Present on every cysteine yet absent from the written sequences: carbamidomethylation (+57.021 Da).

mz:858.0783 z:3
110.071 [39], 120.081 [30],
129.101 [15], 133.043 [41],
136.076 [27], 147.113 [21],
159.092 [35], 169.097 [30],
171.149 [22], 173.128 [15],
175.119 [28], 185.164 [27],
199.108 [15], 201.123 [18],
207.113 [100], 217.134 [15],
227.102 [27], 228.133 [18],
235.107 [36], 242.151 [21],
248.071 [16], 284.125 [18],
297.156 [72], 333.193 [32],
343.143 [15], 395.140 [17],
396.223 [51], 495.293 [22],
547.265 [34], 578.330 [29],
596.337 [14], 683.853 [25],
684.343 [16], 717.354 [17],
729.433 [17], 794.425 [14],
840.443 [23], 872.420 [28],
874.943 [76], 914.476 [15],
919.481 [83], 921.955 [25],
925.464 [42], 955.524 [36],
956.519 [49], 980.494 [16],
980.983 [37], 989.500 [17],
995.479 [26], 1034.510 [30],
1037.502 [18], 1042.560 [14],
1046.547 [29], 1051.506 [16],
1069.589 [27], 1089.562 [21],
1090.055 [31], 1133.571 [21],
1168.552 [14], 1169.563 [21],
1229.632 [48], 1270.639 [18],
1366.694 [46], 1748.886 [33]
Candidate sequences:
#1 SFCSLQTPEGVHCLVGFTLTYR [90%]
PTMs: only the fixed ones; Error: -4.6 ppm; Bond coverage: 10 of 21; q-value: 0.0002
Ions assigned: 207.11 a2, 874.94 y15^2, 956.52 y8, 1229.63 y10, 1366.69 y11, 925.46 y16^2, 133.04 imm(C(cam)), 110.07 imm(H), 980.98 y17-NH3^2, 235.11 b2, 1748.89 y15, 1090.06 y19^2 isotope, 120.08 imm(F), 175.12 y1, 136.08 imm(Y), 1069.59 y9, 683.85 y11^2, 1089.56 y19^2, 1169.56 y20^2, 284.13 int PEG, 989.50 y17^2, 395.14 b3, 980.49 y17-H2O^2

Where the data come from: organism=Bos taurus. The sample: strain: Holstein; material: rumen epithelium. Proteins were cut into peptides with trypsin. MS/MS on Q Exactive HF, fragmentation by HCD.